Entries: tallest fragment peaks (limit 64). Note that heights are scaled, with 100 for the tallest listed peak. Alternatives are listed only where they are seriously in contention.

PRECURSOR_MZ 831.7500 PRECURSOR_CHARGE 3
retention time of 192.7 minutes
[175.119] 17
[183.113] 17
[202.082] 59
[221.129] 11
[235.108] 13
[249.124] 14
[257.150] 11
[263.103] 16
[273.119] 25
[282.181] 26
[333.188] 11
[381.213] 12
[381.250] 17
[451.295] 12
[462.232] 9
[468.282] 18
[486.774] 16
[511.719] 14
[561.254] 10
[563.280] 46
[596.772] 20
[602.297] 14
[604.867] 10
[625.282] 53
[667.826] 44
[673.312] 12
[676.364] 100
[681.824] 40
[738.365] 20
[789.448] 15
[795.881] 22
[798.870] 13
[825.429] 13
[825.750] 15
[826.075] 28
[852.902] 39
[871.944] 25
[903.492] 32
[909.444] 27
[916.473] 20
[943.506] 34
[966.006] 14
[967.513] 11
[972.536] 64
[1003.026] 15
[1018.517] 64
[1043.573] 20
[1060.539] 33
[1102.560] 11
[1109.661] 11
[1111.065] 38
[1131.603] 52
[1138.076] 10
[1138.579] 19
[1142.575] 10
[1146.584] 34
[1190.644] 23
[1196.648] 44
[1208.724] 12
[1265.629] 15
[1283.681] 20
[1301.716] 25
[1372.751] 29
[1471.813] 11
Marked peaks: y1 +R 175.119, y3 +AS 333.188, y4 +E 462.232, y5 +T 563.280, y6 +I 676.364, y7 +I 789.448, y8 +N 903.492, y9 +D 1018.517, y10 +I 1131.603, y12 +GI 1301.716, y13 +A 1372.751, y14 +V 1471.813, y18²⁺ 967.513, y19²⁺ +A 1003.026, y20²⁺ +D 1060.539, y21²⁺ +T 1111.065, y22²⁺ +A 1146.584, b2 +SN 202.082, b3 +A 273.119, b10²⁺ 511.719, b11²⁺ +V 561.254, b12²⁺ +A 596.772, b13²⁺ +G 625.282, b14²⁺ +I 681.824, b15²⁺ +I 738.365, b16²⁺ +D 795.881, b17²⁺ +N 852.902, b18²⁺ +I 909.444, y21-NH3²⁺ 1102.560, y22-NH3²⁺ 1138.076, b14-NH3²⁺ 673.312, precursor-H2O³⁺ 825.750, precursor-NH3³⁺ 826.075, y22-NH3²⁺ isotope 1138.579
Sequences that fit: {"SNATDATSHHVAGIIDNIITEASR": "99%"}
Elemental formula: C103H169N33O39
Monoisotopic mass: 2492.2255 Da
Intensity explained: 62%
From protein: Serine/threonine-protein kinase Wnk (Wnk, M9PGC5)
Location: 334-357
Taxon: Drosophila melanogaster
Precursor neutral mass: 2492.228 Da
Order not fixed by the main ion series: S1-N2, T7-H10, A22-S23

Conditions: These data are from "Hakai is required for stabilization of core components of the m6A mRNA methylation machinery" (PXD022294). Sampled organism(s): Drosophila melanogaster. Proteins were cut into peptides with trypsin. MS instrument: Q Exactive Plus | fragmentation: HCD.